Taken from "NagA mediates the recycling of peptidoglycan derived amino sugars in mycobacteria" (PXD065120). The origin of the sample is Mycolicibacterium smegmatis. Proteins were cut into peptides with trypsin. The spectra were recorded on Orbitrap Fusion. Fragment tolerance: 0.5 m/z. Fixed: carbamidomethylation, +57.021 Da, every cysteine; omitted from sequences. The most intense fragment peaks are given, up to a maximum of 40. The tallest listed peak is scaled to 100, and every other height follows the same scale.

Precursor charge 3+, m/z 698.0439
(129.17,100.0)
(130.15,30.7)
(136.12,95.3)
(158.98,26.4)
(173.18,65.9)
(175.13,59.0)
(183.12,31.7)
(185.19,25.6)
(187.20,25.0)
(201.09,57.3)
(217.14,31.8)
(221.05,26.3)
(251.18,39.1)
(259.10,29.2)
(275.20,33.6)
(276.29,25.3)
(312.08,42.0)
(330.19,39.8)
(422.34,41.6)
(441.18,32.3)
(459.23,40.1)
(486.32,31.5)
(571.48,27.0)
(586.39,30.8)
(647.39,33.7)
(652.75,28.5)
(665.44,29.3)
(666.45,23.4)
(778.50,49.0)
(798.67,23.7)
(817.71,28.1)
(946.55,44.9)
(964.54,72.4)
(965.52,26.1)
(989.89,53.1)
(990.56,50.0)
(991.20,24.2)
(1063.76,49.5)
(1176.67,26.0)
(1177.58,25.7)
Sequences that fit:
- LSEEAEEKLVSVINEFKK 0.99
PTMs: none
Calculated mass: 2091.1100 Da
Mass error: -0.0 ppm
Explained intensity: 54%
Bonds covered: 12 of 17
Source protein: ATP synthase subunit alpha (atpA, A0R202)
Residues: 492-509
Taxon: Mycolicibacterium smegmatis
Fragment assignments:
129.17,y1-H2O
173.18,a2
183.12,b2-H2O
201.09,b2
275.20,y2
330.19,b3
422.34,y3
441.18,b4-H2O
459.23,b4
652.75,y11 2+
665.44,y5
778.50,y6
817.71,y14 2+
946.55,y16 2+
964.54,y8
965.52,y8 13C
989.89,y17 2+
1063.76,y9
1176.67,y10